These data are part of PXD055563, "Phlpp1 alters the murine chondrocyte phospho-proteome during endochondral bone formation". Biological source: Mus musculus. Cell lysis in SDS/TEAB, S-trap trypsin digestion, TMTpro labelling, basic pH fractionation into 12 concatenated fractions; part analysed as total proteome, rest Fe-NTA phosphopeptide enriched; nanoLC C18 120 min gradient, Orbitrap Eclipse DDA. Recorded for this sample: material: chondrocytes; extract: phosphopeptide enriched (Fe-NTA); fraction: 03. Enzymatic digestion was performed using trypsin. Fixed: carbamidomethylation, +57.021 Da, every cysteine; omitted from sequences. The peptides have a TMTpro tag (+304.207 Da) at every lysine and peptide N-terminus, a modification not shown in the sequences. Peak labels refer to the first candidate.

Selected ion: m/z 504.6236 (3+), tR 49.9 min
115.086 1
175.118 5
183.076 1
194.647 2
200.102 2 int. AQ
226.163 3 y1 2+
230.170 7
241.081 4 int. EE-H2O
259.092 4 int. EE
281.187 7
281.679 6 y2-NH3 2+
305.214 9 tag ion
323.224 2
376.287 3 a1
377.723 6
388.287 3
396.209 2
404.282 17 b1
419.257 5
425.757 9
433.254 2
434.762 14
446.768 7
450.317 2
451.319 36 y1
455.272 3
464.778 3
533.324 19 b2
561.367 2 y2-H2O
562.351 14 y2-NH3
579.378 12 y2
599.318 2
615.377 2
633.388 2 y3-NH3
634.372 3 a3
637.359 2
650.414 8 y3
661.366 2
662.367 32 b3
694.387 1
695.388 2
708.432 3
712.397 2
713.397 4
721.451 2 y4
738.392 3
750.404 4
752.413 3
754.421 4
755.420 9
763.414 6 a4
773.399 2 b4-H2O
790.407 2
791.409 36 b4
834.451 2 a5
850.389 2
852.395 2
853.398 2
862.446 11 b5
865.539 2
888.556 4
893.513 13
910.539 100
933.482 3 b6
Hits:
  VEEEAAQK 99%
Calculated monoisotopic mass: 1510.8488 Da; Matched intensity: 49%; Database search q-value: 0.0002; Organism: Mus musculus; Neutral mass: 1510.849 Da; Order taken from the database: none